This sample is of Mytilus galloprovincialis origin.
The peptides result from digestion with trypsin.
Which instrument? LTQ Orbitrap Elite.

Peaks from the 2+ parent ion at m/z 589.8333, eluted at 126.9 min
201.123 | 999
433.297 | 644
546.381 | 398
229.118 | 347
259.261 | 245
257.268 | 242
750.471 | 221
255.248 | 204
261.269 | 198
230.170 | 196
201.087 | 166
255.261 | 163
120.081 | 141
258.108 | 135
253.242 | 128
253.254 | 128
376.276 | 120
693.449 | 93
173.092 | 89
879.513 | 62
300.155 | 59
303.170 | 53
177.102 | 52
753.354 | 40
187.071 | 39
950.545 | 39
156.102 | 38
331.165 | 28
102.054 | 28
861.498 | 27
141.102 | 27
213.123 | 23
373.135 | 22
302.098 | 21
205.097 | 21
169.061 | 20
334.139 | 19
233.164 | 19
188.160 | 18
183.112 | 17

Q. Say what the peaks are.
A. y1 = 376.276, y2 = 433.297, y3 = 546.381, y4 = 693.449, y5 = 750.471, y6 = 879.513, y7 = 950.545, b2 = 229.118, b3 = 300.155, y6-H2O = 861.498, a2 = 201.123, internal EG-H2O = 169.061, internal AE-CO = 173.092, internal GF-CO = 177.102, internal EG = 187.071, internal AE = 201.087, internal GF = 205.097, internal AEG = 258.108, internal EGF = 334.139, Imm-E = 102.054, Imm-F = 120.081, whole tag = 230.170

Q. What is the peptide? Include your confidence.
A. DIAEGFLGK(tmt) - 99%

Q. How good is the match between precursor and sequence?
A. The error is -2.1 ppm relative to the theoretical m/z of 589.8346.